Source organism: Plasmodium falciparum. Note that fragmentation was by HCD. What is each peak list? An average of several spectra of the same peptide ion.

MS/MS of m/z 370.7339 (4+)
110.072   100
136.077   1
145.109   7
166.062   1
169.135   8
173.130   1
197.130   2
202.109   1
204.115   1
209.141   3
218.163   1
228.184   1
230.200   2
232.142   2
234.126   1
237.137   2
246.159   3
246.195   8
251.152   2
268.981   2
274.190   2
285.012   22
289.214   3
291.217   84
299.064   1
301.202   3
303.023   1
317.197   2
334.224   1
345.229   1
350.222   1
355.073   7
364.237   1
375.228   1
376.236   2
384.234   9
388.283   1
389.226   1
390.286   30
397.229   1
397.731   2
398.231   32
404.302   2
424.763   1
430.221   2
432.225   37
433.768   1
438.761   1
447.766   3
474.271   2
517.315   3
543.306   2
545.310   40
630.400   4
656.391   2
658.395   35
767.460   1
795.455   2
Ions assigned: 110.07 [imm H], 291.22 [y1], 545.31 [b4], 432.23 [b3], 658.40 [b5], 398.23 [b6++], 390.29 [y2], 169.14 [int VP-CO], 145.11 [whole tag], 630.40 [a5], 447.77 [b7++], 517.32 [a4], 209.14 [int HV-CO], 246.16 [b1], 197.13 [int VP], 251.15 [int LH], 317.20 [b2], 795.46 [b6], 237.14 [int HV], 274.19 [y1-NH3], 218.16 [a1], 364.24 [int LLH], 389.23 [b6-H2O++], 350.22 [int LHV], 767.46 [a6], 438.76 [b7-H2O++]
Matches: {"(itraq4)-TADLLHVPVVK(itraq4)": "very strong"}
PTMs: an iTRAQ 4-plex tag on the N-terminus and an iTRAQ 4-plex tag on K11; Monoisotopic mass: 1478.9064 Da; Share of listed intensity explained: 82%